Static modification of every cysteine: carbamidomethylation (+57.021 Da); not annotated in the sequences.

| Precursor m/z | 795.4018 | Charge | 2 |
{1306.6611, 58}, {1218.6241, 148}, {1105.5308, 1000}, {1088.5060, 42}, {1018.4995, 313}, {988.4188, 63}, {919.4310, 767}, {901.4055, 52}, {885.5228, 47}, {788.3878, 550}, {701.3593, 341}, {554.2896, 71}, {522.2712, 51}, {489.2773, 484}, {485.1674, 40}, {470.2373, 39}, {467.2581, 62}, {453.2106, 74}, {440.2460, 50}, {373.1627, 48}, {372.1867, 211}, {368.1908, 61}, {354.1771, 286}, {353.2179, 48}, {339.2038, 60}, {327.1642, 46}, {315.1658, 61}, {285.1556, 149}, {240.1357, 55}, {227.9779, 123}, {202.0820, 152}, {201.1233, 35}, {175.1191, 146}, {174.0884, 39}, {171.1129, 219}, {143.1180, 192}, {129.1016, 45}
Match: AVNSLSVMSPDGGLSR, probability 99%
PTMs: none
Share of listed intensity explained: 85%
Cleavages seen: 10 of 15
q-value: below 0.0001
Species: Caulobacter vibrioides
Residues whose order the peaks leave open: A1-V2, P10-D11, G12-S15
Ion assignments: a2 143.1180; b2 171.1129; internal-NS-CO 174.0884; y1 175.1191; internal-SL 201.1233; internal-NS 202.0820; b3 285.1556; internal-NSL 315.1658; b4-H2O 354.1771; b4 372.1867; b5-H2O 467.2581; y5 489.2773; b6-H2O 554.2896; y7 701.3593; y8 788.3878; y9 919.4310; y10 1018.4995; y11-NH3 1088.5060; y11 1105.5308; y12 1218.6241

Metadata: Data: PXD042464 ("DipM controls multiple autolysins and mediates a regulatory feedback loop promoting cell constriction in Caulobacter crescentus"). Material from Caulobacter vibrioides was analysed. Experimental condition: strain: NA1000 derivative; material: cells; extract: anti-FLAG co-immunoprecipitation after formaldehyde crosslinking. Peptides were generated by digestion with trypsin. For these measurements the instrument was Q Exactive Plus and fragmentation was done by HCD.